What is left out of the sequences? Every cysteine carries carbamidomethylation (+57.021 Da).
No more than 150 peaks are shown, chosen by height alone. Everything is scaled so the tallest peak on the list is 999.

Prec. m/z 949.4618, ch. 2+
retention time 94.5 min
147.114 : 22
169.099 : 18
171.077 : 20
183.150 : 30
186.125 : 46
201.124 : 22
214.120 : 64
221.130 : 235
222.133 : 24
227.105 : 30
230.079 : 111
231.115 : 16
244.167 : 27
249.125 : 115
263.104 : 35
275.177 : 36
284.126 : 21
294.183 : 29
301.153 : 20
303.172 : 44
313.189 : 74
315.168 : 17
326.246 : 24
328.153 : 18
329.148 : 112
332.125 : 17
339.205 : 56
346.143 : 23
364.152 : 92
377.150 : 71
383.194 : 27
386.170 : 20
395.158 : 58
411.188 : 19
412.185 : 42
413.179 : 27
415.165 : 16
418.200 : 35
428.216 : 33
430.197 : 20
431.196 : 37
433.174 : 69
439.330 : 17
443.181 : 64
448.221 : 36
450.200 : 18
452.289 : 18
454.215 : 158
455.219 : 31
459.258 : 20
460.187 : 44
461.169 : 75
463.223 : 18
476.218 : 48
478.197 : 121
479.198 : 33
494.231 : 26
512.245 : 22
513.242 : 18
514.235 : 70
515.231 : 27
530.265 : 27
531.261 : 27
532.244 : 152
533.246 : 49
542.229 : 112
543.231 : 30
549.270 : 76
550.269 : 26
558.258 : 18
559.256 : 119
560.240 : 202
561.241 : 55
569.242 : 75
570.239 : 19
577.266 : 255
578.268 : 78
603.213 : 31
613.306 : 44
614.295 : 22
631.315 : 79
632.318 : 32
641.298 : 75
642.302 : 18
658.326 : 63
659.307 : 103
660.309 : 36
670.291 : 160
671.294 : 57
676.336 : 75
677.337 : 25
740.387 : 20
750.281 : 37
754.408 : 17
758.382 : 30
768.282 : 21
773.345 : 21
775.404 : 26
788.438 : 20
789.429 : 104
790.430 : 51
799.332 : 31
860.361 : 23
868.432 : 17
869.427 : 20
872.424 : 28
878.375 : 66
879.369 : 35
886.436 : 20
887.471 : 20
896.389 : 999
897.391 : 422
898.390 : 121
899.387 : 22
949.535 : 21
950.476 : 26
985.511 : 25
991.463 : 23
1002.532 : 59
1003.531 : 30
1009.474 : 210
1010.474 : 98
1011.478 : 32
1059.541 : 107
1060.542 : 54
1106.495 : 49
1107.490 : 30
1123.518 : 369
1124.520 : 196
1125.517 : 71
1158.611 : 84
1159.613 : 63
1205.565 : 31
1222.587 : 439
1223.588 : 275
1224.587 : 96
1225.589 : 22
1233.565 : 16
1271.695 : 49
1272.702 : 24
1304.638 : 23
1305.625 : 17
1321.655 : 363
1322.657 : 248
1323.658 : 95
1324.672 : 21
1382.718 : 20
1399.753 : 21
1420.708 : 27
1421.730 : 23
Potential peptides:
1. TFDNVVVNLPETDCFK (near certain)
Formula: C84H128N20O28S
Precursor mass error: +8.6 ppm
Intensity explained: 75%
Observed mass: 1896.909 Da
Peak identities: 896.389 [y7] | 1222.587 [y10] | 897.391 [y7 M+1] | 1123.518 [y9] | 1321.655 [y11] | 1223.588 [y10 M+1] | 577.266 [b5] | 1322.657 [y11 M+1] | 221.130 [a2] | 1009.474 [y8] | 560.240 [b5-NH3] | 1124.520 [y9 M+1] | 670.291 [y5] | 454.215 [y3] | 478.197 [b4] | 898.390 [y7 M+2] | 559.256 [b5-H2O] | 249.125 [b2] | 329.148 [internal-DNV] | 230.079 [internal-DN] | 659.307 [b6-NH3] | 1010.474 [y8 M+1] | 1224.587 [y10 M+2] | 1323.658 [y11 M+2] | 364.152 [b3] | 578.268 [b5 M+1] | 549.270 [a5] | 569.242 [y4] | 676.336 [b6] | 461.169 [b4-NH3] | 313.189 [internal-NVV] | 377.150 [internal-FDN] | 1125.517 [y9 M+2] | 878.375 [y7-H2O] | 443.181 [internal-PETD] | 214.120 [internal-NV] | 658.326 [b6-H2O] | 1002.532 [b9] | 671.294 [y5 M+1] | 561.241 [b5-NH3 M+1] | 1106.495 [y9-NH3] | 476.218 [internal-FDNV] | 186.125 [internal-NV-CO] | 460.187 [b4-H2O] | 750.281 [internal-PETDCF] | 660.309 [b6-NH3 M+1] | 263.104 [internal-FD] | 428.216 [internal-DNVV] | 479.198 [b4 M+1] | 1011.478 [y8 M+2] | 1205.565 [y10-NH3] | 603.213 [internal-PETDC] | 455.219 [y3 M+1] | 799.332 [y6] | 227.105 [internal-PE] | 1003.531 [b9 M+1] | 1107.490 [y9-NH3 M+1] | 758.382 [b7-NH3] | 294.183 [y2] | 872.424 [b8-NH3] | 550.269 [a5 M+1] | 775.404 [b7] | 677.337 [b6 M+1] | 985.511 [b9-NH3] | 222.133 [a2 M+1] | 991.463 [y8-H2O] | 1304.638 [y11-NH3] | 346.143 [b3-H2O] | 147.114 [y1] | 1225.589 [y10 M+3] | 899.387 [y7 M+3] | 1324.672 [y11 M+3] | 328.153 [internal-PET] | 450.200 [a4] | 231.115 [b2-H2O]

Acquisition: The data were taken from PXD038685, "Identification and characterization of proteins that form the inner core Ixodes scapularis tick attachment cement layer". Organisms in this study: Ixodes scapularis and Oryctolagus cuniculus. The sample: extract: urea protein extract, trypsin digest. For digestion, trypsin was used. Spectra from Q Exactive HF.